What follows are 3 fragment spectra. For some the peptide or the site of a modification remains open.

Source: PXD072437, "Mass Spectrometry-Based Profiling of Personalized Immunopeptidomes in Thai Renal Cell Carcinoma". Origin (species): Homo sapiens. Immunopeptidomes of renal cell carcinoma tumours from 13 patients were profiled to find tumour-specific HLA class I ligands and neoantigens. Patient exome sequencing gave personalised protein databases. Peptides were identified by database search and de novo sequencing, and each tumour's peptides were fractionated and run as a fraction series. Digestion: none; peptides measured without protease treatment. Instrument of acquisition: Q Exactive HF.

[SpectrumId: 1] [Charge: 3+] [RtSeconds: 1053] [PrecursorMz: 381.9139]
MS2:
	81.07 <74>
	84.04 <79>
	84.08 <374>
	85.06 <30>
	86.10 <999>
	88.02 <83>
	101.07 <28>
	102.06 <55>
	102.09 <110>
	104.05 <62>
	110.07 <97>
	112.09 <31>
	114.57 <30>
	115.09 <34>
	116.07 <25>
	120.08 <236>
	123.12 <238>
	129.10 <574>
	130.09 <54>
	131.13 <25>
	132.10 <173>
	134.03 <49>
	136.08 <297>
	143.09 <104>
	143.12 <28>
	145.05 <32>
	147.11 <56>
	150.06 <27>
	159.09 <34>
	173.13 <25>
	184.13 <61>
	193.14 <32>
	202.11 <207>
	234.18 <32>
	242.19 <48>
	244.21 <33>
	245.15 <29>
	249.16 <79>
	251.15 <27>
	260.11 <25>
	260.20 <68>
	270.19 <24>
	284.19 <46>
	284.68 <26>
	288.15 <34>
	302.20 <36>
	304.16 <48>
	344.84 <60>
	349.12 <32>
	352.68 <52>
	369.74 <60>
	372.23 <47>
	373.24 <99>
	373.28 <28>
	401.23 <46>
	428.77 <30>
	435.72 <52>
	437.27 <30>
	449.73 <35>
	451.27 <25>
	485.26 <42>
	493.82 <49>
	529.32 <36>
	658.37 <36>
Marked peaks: 86.10 = imm. L/I, 129.10 = y1-H2O, 84.08 = imm. K-NH3, 84.04 = imm. E-H2O, 260.20 = y2, 104.05 = imm. M, 147.11 = y1, 102.06 = imm. E, 130.09 = y1-NH3, 242.19 = y2-H2O, 529.32 = b4, 658.37 = b5, 112.09 = imm. R-NH3, 428.77 = y7-H2O^2, 373.28 = y3, 270.19 = b2
Putative IDs:
* LRKMELLLK, more likely than not
* RMLKEILKI, less likely
More than one peptide fits the precursor and some of the fragments.

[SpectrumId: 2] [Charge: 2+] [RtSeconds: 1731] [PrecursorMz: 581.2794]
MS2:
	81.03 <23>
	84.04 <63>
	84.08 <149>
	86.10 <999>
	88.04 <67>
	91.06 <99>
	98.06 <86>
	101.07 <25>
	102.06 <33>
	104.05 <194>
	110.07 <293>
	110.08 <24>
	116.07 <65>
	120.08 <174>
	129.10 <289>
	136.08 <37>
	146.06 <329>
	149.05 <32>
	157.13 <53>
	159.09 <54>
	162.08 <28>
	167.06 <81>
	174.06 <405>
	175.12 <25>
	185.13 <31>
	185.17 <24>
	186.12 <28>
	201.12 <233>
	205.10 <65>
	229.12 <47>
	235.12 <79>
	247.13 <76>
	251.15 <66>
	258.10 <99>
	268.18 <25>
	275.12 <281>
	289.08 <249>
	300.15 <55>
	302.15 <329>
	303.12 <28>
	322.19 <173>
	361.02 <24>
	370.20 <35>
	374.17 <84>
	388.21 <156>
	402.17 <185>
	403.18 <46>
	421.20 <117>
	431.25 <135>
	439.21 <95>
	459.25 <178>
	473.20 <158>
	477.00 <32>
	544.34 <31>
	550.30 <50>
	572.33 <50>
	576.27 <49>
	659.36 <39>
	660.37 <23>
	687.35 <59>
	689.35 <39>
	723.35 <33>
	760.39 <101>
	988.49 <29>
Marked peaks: 86.10 = imm. L/I, 174.06 = b1, 146.06 = a1, 302.15 = y2, 110.07 = imm. H, 275.12 = internal-HH, 289.08 = b2, 201.12 = internal-DI-CO, 104.05 = imm. M, 402.17 = b3, 459.25 = internal-AIHH, 322.19 = internal-AIH, 473.20 = b4, 388.21 = internal-IHH, 421.20 = y3-H2O, 760.39 = y6, 439.21 = y3, 374.17 = a3, 235.12 = internal-HP, 247.13 = internal-HH-CO, 88.04 = imm. D, 251.15 = internal-IH, 205.10 = y1, 300.15 = internal-DIA, 159.09 = imm. W, 157.13 = internal-IA-CO, 576.27 = y4, 229.12 = internal-DI, 689.35 = y5, 723.35 = b6, 185.13 = internal-IA, 988.49 = y8
Putative IDs:
* [+42.0106]-MDIAIHHPW, almost certain
Mods: acetylation on the N-terminus
Molecular formula: C54H76N14O13S
Protein: Alpha-crystallin B chain (CRYAB, P02511)

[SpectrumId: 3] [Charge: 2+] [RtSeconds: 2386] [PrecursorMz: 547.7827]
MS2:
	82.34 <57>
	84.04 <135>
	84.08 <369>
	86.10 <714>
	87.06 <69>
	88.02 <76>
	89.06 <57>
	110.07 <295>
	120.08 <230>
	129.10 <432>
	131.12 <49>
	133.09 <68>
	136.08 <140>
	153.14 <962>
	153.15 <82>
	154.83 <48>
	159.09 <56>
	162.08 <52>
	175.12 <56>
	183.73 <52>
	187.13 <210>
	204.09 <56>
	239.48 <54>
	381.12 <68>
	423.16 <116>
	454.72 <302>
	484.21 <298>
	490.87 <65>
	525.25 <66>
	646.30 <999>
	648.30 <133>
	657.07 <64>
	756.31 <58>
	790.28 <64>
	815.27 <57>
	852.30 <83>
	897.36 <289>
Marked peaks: -
Putative IDs: none found